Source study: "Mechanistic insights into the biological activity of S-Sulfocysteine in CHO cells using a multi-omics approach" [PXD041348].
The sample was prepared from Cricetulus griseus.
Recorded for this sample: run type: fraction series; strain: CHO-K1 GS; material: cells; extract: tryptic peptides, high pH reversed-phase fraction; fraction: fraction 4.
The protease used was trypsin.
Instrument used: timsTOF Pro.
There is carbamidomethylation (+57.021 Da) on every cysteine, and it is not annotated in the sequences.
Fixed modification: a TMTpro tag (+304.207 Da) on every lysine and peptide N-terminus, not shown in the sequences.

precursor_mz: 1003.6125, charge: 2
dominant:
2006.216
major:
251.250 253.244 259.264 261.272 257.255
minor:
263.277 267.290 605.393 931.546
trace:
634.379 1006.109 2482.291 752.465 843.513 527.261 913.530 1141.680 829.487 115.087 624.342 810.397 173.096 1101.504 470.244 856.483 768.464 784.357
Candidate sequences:
#1 ESLPLSPLLFPGK | highly likely
Modifications: only the fixed ones; Molecular formula: C83[13C]14H158N16[15N]4O24; Monoisotopic mass: 2005.2109 Da; Intensity explained: 49%; Bonds covered: 5 of 12; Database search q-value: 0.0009; Precursor neutral mass: 2005.210 Da
Fragment assignments:
m/z 605.393: y3
m/z 752.465: y4
m/z 634.379: b3
m/z 931.546: b6
m/z 1141.680: b8
m/z 913.530: b6-H2O
m/z 2006.216: precursor